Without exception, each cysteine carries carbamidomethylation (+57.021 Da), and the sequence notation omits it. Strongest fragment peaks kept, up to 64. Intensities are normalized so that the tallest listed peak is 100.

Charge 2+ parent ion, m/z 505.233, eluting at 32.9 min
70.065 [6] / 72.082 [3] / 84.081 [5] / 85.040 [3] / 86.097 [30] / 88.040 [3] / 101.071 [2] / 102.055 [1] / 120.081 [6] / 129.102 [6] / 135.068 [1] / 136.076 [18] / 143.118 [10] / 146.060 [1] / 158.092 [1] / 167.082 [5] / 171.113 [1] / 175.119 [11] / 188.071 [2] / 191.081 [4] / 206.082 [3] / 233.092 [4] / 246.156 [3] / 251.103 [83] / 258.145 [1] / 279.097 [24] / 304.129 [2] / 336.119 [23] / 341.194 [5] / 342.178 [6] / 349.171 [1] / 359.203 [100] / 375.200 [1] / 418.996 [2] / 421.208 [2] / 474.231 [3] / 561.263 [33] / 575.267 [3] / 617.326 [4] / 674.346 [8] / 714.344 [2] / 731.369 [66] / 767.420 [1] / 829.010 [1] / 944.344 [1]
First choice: DYGISDPSR 99%
Modified residues: none
Share of listed intensity explained: 87%
Cleavages seen: 6 of 8
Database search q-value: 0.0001
From protein: Annexin (A0A3Q0KHN3)
Location: 146-154
Species: Schistosoma mansoni
Measured neutral mass: 1008.451 Da
Interpreted peaks:
175.119,y1
359.203,y3
474.231,y4
561.263,y5
674.346,y6
731.369,y7
279.097,b2
336.119,b3
158.092,y1-NH3
341.194,y3-H2O
342.178,y3-NH3
714.344,y7-NH3
88.040,a1
251.103,a2
143.118,GI-CO internal
171.113,GI internal
258.145,GIS internal
421.208,YGIS internal
70.065,imm(P)
86.097,imm(L/I)
136.076,imm(Y)

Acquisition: The sample under study is from Schistosoma mansoni. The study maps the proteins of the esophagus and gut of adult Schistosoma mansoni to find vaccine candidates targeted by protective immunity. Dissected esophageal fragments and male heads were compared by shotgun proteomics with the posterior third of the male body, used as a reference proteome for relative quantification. Recorded for this sample: material: esophageal fragment; time: adult, 45 days after mouse infection. Proteins were subjected to digestion with trypsin.